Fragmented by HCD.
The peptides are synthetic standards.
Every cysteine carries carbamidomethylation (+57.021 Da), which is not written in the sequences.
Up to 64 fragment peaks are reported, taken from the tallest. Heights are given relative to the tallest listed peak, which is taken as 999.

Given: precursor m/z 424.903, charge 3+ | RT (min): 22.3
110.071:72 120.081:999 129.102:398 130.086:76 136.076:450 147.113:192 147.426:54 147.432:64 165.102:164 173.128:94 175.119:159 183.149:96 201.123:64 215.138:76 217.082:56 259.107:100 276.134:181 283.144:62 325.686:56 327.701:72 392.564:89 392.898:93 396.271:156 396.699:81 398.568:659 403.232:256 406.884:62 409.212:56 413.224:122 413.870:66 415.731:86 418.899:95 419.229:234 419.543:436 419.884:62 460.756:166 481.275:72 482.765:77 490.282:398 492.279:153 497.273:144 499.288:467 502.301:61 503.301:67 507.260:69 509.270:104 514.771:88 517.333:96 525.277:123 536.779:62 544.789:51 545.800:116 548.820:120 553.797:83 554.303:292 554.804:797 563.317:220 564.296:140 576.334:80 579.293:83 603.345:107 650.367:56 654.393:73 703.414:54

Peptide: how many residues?
Residue count: 10.

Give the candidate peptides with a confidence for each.
1) FQETLHLKEK (0.98)

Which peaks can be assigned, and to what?
110.071: imm H; 120.081: imm F; 129.102: y1-H2O; 130.086: y1-NH3; 147.113: y1; 215.138: int TL; 259.107: b2-NH3; 276.134: b2; 327.701: y5++; 418.899: p-H2O+++; 419.229: p-NH3+++; 490.282: y8-H2O++; 499.288: y8++; 517.333: y4; 563.317: y9++; 654.393: y5

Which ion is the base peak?
The ion observed at m/z 120.081 is imm F. It represents the immonium ion of phenylalanine.

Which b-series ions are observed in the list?
b2.

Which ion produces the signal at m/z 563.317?
Peak m/z 563.317 -> y9++: the last 9 residues (QETLHLKEK), charge 2+.

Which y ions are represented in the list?
y1, y4, y5, y8 and y9.